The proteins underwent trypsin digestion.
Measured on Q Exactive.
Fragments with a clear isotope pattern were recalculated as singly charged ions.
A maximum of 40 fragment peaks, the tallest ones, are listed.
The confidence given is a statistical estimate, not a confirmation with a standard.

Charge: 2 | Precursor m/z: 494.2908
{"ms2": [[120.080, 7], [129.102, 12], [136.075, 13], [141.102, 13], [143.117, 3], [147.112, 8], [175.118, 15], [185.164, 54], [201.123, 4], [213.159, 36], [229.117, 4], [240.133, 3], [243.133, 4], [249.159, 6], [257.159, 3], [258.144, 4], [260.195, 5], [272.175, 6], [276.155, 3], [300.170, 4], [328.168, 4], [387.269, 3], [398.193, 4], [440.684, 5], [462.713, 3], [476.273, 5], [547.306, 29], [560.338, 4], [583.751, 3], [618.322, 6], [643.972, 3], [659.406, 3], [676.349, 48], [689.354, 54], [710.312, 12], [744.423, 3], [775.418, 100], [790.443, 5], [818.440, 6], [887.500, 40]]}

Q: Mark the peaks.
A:
m/z 775.418: y7
m/z 185.164: a2
m/z 676.349: y6
m/z 213.159: b2
m/z 547.306: y5
m/z 129.102: y1-H2O
m/z 147.112: y1
m/z 260.195: y2
m/z 476.273: y4
m/z 243.133: int(EL)
m/z 229.117: int(VE)
m/z 201.123: int(VE-CO)

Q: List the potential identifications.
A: VLVEASELK
Certainty: 99%

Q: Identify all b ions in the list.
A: b2.